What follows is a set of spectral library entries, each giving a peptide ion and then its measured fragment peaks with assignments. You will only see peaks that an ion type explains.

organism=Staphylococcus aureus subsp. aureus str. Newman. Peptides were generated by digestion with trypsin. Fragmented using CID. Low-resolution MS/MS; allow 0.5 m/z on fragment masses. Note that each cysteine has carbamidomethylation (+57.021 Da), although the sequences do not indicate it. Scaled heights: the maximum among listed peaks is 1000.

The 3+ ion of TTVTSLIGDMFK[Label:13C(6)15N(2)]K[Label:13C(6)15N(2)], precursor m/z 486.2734
203.05|37 = b2
578.30|198 = y10^2
627.83|1000 = y11^2
678.34|113 = y12^2
Confidence: firm, 99%

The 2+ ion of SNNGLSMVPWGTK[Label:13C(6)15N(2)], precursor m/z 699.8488
313.22|38 = y3
468.24|46 = b5-H2O
469.26|105 = b5-NH3
486.30|94 = b5
556.35|46 = b6-NH3
573.41|38 = b6
596.41|1000 = y5
597.42|232 = y5 iso1
677.54|142 = y6-H2O
691.13|191 = precursor-H2O^2
785.42|145 = b8-H2O
786.43|223 = b8-NH3
787.46|86 = b8-NH3 iso1
803.49|137 = b8
804.47|48 = b8 iso1
826.57|226 = y7
827.56|72 = y7 iso1
913.55|746 = y8
914.57|262 = y8 iso1
1026.73|64 = y9
1027.69|38 = y9 iso1
1083.69|108 = y10
1084.67|60 = y10 iso1
1197.71|38 = y11
Confidence: firm, 99%

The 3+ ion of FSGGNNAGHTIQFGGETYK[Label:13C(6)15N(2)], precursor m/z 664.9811
207.19|37 = a2
235.17|32 = b2
463.37|23 = b5
472.35|31 = b10^2
528.96|28 = b11^2
559.37|67 = b6-H2O
592.89|27 = b12^2
605.45|29 = y5
709.12|76 = y13^2
766.26|35 = y14^2
809.54|106 = y7
810.63|23 = y7 iso1
823.25|23 = y15^2
851.70|91 = y16^2
871.34|109 = y17-H2O^2 or y17-NH3^2
880.15|1000 = y17^2
919.56|33 = y8-H2O
923.70|308 = y18^2
937.59|89 = y8
938.56|26 = y8 iso1
Confidence: firm, 99%

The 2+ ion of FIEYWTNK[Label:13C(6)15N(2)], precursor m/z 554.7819
233.11|292 = a2
261.12|136 = b2
370.19|43 = y3
390.10|99 = b3
545.66|90 = precursor-H2O^2
719.37|310 = y5
739.39|51 = b5
848.45|1000 = y6
961.52|27 = y7
Confidence: firm, 98%

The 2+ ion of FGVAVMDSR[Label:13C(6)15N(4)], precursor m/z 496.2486
205.05|148 = b2
272.16|194 = y2
304.16|233 = b3
347.20|121 = a4
375.19|279 = b4
387.19|128 = y3
394.18|100 = y7^2
446.32|224 = a5
474.33|459 = b5
487.03|329 = precursor-H2O^2
518.27|763 = y4
617.38|684 = y5
688.41|1000 = y6
720.38|169 = b7
787.48|132 = y7
844.55|97 = y8
Confidence: firm, 99%